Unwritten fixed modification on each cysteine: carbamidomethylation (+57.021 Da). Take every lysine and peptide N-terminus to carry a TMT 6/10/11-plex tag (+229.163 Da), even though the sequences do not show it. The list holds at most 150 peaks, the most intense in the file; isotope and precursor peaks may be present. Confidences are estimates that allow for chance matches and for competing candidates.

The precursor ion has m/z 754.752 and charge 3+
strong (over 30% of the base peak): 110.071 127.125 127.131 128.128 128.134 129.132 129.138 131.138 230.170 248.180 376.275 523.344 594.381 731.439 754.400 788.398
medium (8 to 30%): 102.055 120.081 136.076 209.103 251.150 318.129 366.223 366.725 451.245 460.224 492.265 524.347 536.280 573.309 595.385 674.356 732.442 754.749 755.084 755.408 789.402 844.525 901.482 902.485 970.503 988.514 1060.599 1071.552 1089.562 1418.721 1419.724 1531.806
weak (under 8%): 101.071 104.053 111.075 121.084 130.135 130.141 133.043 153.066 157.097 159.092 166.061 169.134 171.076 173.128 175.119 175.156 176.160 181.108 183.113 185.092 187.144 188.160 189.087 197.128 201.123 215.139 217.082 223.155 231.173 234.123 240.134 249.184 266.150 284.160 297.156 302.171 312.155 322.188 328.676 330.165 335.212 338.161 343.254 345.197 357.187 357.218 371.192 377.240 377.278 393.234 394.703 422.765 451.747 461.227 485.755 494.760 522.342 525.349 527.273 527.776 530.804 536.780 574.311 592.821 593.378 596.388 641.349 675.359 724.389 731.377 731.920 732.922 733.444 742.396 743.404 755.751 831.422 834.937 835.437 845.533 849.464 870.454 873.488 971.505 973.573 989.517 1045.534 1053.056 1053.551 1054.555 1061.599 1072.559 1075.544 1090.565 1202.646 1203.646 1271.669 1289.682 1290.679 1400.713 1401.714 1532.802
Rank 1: DDLTGGLSTLSELHAFK 0.99
Modified residues: only the fixed ones
Formula: C95[13C]8H166N22[15N]2O32
Calculated monoisotopic mass: 2261.2309 Da
Explained intensity: 80%
Cleavages seen: 16 of 16
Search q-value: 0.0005
Organism: Oreochromis niloticus
Peaks accounted for:
102.055 → imm. E
110.071 → imm. H
111.075 → imm. H isotope
120.081 → imm. F
121.084 → imm. F isotope
127.125 → reporter
127.131 → reporter
128.128 → reporter
128.134 → reporter
129.132 → reporter
129.138 → reporter
130.135 → reporter
130.141 → reporter
131.138 → reporter
171.076 → int(ST-H2O)
173.128 → int(LS-CO)
181.108 → int(HA-CO)
183.113 → int(LS-H2O)
187.144 → int(LT-CO)
189.087 → int(ST)
197.128 → int(LT-H2O)
201.123 → int(LS)
209.103 → int(HA)
215.139 → int(LT)
217.082 → int(SE)
223.155 → int(LH-CO)
230.170 → cleaved tag
231.173 → cleaved tag isotope
251.150 → int(LH)
284.160 → int(LST-H2O)
302.171 → int(LST)
312.155 → int(DLT-H2O)
322.188 → int(LHA)
330.165 → int(DLT)
345.197 → b1+
366.223 → y4++
366.725 → y4++ isotope
376.275 → y1+
377.278 → y1+ isotope
422.765 → y5++
460.224 → b2+
461.227 → b2+ isotope
523.344 → y2+
524.347 → y2+ isotope
525.349 → y2+ 2nd isotope
530.804 → y7++
573.309 → b3+
574.311 → b3+ isotope
594.381 → y3+
595.385 → y3+ isotope
596.388 → y3+ 2nd isotope
674.356 → b4+
675.359 → b4+ isotope
731.377 → b5+
731.439 → y4+
732.442 → y4+ isotope
733.444 → y4+ 2nd isotope
754.749 → precursor+++
755.084 → precursor+++ isotope
788.398 → b6+
789.402 → b6+ isotope
834.937 → b14++
835.437 → b14++ isotope
844.525 → y5+
845.533 → y5+ isotope
870.454 → b15++
873.488 → a7+
901.482 → b7+
902.485 → b7+ isotope
970.503 → b8-H2O+
971.505 → b8-H2O+ isotope
973.573 → y6+
988.514 → b8+
989.517 → b8+ isotope
1060.599 → y7+
1061.599 → y7+ isotope
1071.552 → b9-H2O+
1072.559 → b9-H2O+ isotope
1089.562 → b9+
1090.565 → b9+ isotope
1202.646 → b10+
1203.646 → b10+ isotope
1271.669 → b11-H2O+
1289.682 → b11+
1290.679 → b11+ isotope
1400.713 → b12-H2O+
1401.714 → b12-H2O+ isotope
1418.721 → b12+
1419.724 → b12+ isotope
1531.806 → b13+
1532.802 → b13+ isotope

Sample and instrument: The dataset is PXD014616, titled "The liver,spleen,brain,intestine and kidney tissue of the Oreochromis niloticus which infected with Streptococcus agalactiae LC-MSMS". organism=Oreochromis niloticus niloticus. Sample details: fraction: 10. The enzyme used for digestion was trypsin. Run on Q Exactive, fragmented with HCD.